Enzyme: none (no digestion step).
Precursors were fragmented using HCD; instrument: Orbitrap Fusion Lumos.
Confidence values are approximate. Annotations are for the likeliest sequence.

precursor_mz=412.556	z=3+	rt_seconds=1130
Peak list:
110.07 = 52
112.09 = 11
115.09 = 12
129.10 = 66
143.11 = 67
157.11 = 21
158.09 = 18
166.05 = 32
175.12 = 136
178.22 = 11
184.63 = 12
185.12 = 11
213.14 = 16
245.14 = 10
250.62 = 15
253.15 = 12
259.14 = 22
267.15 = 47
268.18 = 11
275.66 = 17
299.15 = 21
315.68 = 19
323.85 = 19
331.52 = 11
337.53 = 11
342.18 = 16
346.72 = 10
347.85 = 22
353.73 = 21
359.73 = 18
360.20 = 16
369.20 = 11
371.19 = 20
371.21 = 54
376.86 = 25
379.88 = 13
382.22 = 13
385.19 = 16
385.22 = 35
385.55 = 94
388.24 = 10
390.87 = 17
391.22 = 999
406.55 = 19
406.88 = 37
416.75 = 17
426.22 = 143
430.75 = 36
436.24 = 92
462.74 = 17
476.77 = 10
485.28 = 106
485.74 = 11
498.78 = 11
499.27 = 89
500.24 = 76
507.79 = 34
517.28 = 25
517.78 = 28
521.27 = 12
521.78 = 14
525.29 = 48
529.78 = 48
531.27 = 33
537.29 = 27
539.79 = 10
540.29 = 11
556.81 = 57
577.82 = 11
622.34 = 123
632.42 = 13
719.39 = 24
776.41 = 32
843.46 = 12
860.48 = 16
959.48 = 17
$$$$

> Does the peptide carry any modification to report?
Yes. To report: oxidation on M3.

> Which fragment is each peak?
391.22: precursor-CH4SO(3+) | 426.22: y4 | 175.12: y1 | 622.34: y6 | 500.24: b4-NH3 | 110.07: imm H | 525.29: y5 | 406.88: precursor-NH3(3+) | 531.27: b10(2+) | 776.41: y8 | 719.39: y7 | 259.14: b4(2+) | 157.11: b2(2+) | 299.15: b5-NH3(2+) | 406.55: precursor-H2O(3+) | 158.09: y1-NH3 | 462.74: b9(2+) | 360.20: y7(2+) | 860.48: b9-CH4SO | 250.62: b4-NH3(2+) | 112.09: imm R-NH3 | 369.20: y3

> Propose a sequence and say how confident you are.
1. RRM[Oxidation]GPPVGGHR (confidence 99%)

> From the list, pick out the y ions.
y1, y3, y4, y5, y6, y7 and y8.